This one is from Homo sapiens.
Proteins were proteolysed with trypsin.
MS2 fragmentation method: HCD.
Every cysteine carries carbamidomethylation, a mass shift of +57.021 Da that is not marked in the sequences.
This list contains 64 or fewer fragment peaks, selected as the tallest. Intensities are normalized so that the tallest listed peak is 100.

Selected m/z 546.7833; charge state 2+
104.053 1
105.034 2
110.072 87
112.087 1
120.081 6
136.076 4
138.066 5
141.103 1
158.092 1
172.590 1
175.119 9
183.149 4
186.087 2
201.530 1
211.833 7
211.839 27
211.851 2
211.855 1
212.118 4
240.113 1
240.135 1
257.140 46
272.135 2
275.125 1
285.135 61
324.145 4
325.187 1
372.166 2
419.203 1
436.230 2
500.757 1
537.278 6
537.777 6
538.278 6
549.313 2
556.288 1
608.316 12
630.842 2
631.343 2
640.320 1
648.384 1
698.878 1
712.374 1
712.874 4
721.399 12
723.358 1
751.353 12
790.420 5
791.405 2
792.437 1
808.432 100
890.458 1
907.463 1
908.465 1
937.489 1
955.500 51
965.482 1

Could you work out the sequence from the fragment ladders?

The neutral mass of the precursor (m/z 546.7833, 2+) is 1091.552 Da.

Series: y; read from: C-terminus; start: water plus a proton (19.018):
y1 175.119: +156.101 = R
y3 436.230: +261.111 = a gap that may be F + N (this step gives no order)
y4 537.278: +101.048 = T
y5 608.316: +71.038 = A
y6 721.399: +113.083 = L/I
y7 808.432: +87.033 = S
y8 955.500: +147.068 = F
Difference between MH+ and the last y ion: 137.06 = H

Take a proton (1.007) as the start and read the b series from the N-terminus:
b2 285.135: +284.128 = a gap that may be F + H (this step gives no order)
b3 372.166: +87.031 = S
b5 556.288: +184.122 = a gap that may be A + L/I (this step gives no order)

From these steps alone: HFSLAT{261.111}R. Any L could be I.

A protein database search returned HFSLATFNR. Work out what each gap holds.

The gap of 261.111 is FN, calculated 261.111.
Total: 1091.551 Da calculated, 1091.552 Da from the precursor.

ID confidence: almost certain
Fragment assignments:
m/z 175.119: y1
m/z 436.230: y3
m/z 537.278: y4
m/z 608.316: y5
m/z 721.399: y6
m/z 808.432: y7
m/z 955.500: y8
m/z 285.135: b2
m/z 372.166: b3
m/z 556.288: b5
m/z 158.092: y1-NH3
m/z 272.135: y2-NH3
m/z 419.203: y3-NH3
m/z 790.420: y7-H2O
m/z 791.405: y7-NH3
m/z 937.489: y8-H2O
m/z 257.140: a2
m/z 537.777: precursor-H2O²⁺
m/z 110.072: imm(H)
m/z 112.087: imm(R-NH3)
m/z 120.081: imm(F)
m/z 538.278: precursor-H2O²⁺ 13C